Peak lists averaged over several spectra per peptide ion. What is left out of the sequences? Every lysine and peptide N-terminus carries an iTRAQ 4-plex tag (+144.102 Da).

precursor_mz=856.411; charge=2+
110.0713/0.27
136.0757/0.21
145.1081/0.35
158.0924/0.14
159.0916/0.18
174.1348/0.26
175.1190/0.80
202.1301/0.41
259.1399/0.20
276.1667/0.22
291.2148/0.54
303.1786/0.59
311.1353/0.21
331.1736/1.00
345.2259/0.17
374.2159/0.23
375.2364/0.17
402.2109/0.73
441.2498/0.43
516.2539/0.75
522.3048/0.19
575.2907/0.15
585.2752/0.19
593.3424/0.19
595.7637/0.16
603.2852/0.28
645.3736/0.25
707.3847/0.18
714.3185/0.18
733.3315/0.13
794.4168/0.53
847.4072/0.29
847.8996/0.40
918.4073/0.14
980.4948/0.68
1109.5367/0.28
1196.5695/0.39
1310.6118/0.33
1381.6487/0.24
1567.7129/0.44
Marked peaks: 145.1081 is tag ion, 158.0924 is y1-NH3, 159.0916 is immonium W, 174.1348 is a1, 175.1190 is y1, 202.1301 is b1, 259.1399 is y2-NH3, 276.1667 is y2, 303.1786 is a2, 331.1736 is b2, 374.2159 is a3, 375.2364 is y3, 402.2109 is b3, 516.2539 is b4, 522.3048 is y4, 575.2907 is a5, 585.2752 is b5-H2O, 593.3424 is y5, 603.2852 is b5, 707.3847 is y6, 714.3185 is b6-H2O, 794.4168 is y7, 847.4072 is precursor-H2O^2, 847.8996 is precursor-NH3^2, 918.4073 is b7, 980.4948 is y8, 1109.5367 is y9, 1196.5695 is y10, 1310.6118 is y11, 1381.6487 is y12
Putative peptide: GEANSEWSNAFVTR, probability 99%
PTMs: only the fixed ones
Explained intensity: 79%
Backbone bonds with an ion: 13 of 13
Order not fixed by the main ion series: none

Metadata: The biological source of the sample is Plasmodium falciparum. Precursors were fragmented using HCD.